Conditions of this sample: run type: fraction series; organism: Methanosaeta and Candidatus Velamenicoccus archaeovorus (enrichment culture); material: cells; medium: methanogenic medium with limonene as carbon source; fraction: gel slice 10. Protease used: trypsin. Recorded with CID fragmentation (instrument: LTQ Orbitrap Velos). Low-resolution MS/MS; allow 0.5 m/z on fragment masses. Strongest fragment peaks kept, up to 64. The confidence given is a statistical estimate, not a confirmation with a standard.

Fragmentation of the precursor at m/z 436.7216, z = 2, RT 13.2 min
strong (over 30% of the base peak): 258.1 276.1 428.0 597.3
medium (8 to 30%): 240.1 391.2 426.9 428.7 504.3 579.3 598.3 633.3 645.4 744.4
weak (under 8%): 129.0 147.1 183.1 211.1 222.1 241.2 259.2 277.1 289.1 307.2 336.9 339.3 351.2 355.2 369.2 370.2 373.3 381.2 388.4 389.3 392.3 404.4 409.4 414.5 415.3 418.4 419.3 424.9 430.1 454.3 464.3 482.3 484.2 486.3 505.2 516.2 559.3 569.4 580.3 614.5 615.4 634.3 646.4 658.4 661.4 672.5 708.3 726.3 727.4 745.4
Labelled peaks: 597.3 -> b5, 276.1 -> y2, 428.0 -> prec-H2O^2, 598.3 -> b5+i, 633.3 -> y5, 240.1 -> b2, 744.4 -> y6-NH3, 391.2 -> y3, 579.3 -> b5-H2O, 504.3 -> y4, 351.2 -> b3-H2O, 482.3 -> b4, 745.4 -> y6-NH3+i, 369.2 -> b3, 222.1 -> b2-H2O, 392.3 -> y3+i, 634.3 -> y5+i, 726.3 -> b6, 615.4 -> y5-H2O, 147.1 -> y1, 486.3 -> y4-H2O, 708.3 -> b6-H2O, 505.2 -> y4+i, 464.3 -> b4-H2O
Best candidate: [-17.0265]-QKELDEK [99%]
PTMs: cyclisation to pyroglutamate on the N-terminus; Chemical formula: C37H61N9O15; Theoretical neutral mass: 871.4287 Da; Mass error: -0.1 ppm; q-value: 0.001; Neutral mass: 871.429 Da